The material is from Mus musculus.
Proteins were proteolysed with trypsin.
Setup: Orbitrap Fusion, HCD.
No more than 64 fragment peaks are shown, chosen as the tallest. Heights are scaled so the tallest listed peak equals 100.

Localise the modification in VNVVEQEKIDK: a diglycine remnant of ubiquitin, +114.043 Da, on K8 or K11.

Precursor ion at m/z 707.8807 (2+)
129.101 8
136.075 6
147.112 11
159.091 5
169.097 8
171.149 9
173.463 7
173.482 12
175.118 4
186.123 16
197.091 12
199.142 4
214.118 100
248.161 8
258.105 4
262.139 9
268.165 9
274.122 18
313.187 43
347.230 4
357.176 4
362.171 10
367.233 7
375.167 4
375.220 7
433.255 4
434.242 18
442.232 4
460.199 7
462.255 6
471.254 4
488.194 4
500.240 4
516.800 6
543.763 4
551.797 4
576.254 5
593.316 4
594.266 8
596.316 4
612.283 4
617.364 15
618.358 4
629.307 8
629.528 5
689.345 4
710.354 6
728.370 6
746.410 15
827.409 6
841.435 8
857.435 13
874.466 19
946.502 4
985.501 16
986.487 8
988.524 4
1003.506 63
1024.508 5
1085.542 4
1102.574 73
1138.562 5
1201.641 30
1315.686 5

Localization to K8 is in line with y1+ at 147.112, y2+ at 262.139 and y3+ at 375.220; localization to K11 is not. The residue carrying it is K8: VNVVEQEK[+114.0429]IDK.

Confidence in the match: very high, 99%
Assignments: y1-H2O+ 129.101, y1+ 147.112, VV-CO internal 171.149, a2+ 186.123, b2-NH3+ 197.091, VV internal 199.142, b2+ 214.118, y2+ 262.139, b3+ 313.187, VEQ internal 357.176, y3+ 375.220, NVVE internal 442.232, K[+114.0429]ID internal 471.254, y8++ 551.797, y4+ 617.364, y5+ 746.410, y6-NH3+ 857.435, y6+ 874.466, y7-H2O+ 985.501, y7-NH3+ 986.487, y7+ 1003.506, y8-NH3+ 1085.542, y8+ 1102.574, y9+ 1201.641, y10+ 1315.686